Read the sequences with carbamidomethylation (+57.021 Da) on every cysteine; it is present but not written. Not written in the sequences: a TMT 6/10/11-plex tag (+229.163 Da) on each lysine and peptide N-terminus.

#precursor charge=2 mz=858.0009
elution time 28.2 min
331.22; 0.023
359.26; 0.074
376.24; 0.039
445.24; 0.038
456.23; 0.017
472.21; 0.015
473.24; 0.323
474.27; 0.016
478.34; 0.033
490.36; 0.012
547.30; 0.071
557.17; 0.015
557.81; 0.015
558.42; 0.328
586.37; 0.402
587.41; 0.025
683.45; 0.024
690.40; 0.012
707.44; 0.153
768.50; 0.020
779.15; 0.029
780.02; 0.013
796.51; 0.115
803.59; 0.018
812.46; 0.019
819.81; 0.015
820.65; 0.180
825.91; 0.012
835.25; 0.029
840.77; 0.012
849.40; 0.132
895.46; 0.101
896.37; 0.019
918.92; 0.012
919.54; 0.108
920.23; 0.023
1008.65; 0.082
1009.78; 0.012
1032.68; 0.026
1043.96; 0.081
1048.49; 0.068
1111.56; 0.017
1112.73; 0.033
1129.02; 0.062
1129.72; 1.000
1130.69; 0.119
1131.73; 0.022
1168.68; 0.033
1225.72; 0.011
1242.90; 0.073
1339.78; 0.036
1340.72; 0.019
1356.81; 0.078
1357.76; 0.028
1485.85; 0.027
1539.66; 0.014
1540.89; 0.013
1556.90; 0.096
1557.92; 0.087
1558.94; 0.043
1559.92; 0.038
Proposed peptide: ENIPIVLCGNK (near certain)
Modifications: only the fixed ones
Calculated monoisotopic mass: 1713.9853 Da
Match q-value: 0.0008
From protein: GTP-binding nuclear protein Ran (RAN, P62826)
Residues: 113-123
Protein's organism: Homo sapiens
Precursor neutral mass: 1713.987 Da
Identified fragments: a1 = 331.22, y1 = 376.24, a2 = 445.24, b2-NH3 = 456.23, b2 = 473.24, b2+i = 474.27, y2 = 490.36, y3 = 547.30, a3 = 558.42, b3 = 586.37, b3+i = 587.41, b4 = 683.45, y4 = 707.44, a5 = 768.50, b5 = 796.51, y5 = 820.65, b6 = 895.46, b6+i = 896.37, y6 = 919.54, b7 = 1008.65, b7+i = 1009.78, y7 = 1032.68, y8-NH3 = 1112.73, y8 = 1129.72, y8+i = 1130.69, b8 = 1168.68, y9 = 1242.90, y10 = 1356.81, y10+i = 1357.76

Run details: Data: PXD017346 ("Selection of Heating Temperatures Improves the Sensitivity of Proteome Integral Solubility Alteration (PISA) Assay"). organism=Homo sapiens. Proteins were subjected to digestion with trypsin. Instrument and fragmentation method: Orbitrap Fusion, CID. Low-resolution MS/MS; allow 0.5 m/z on fragment masses.